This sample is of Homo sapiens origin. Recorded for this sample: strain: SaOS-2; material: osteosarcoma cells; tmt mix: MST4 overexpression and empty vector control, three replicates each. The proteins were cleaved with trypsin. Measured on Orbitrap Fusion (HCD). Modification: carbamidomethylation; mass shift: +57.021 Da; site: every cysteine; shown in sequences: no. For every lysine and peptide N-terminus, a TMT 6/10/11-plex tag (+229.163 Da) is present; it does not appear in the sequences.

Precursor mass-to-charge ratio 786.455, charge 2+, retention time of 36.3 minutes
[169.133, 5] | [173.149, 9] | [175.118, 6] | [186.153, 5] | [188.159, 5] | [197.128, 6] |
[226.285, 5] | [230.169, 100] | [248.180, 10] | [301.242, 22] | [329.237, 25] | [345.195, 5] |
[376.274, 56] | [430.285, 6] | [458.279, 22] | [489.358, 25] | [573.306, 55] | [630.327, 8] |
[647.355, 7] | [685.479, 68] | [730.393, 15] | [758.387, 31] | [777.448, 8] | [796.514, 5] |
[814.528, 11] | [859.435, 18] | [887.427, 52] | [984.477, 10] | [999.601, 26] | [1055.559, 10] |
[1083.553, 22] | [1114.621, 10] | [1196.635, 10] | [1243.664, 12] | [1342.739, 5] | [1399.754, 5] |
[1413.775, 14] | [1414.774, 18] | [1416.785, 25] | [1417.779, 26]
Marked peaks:
376.27  y1+
489.36  y2+
685.48  y4+
814.53  y5+
999.60  y7+
1114.62  y8+
1243.66  y9+
329.24  b1+
458.28  b2+
573.31  b3+
630.33  b4+
758.39  b5+
887.43  b6+
984.48  b7+
1083.55  b8+
1196.64  b9+
796.51  y5-H2O+
301.24  a1+
430.29  a2+
730.39  a5+
859.44  a6+
1055.56  a8+
777.45  parent-H2O++
169.13  int. PV-CO
197.13  int. PV
230.17  whole tag
Peptide call: VEN[Deamidated]GQEPVIK
Estimated confidence: 0.99
Formula: C64[13C]8H120N14[15N]2O22; Calculated monoisotopic mass: 1570.8972 Da; Share of listed intensity explained: 81%; Protein: Double-stranded RNA-specific adenosine deaminase (ADAR, P55265); Species: Homo sapiens; Observed mass: 1570.895 Da; Stretches of unproven order: none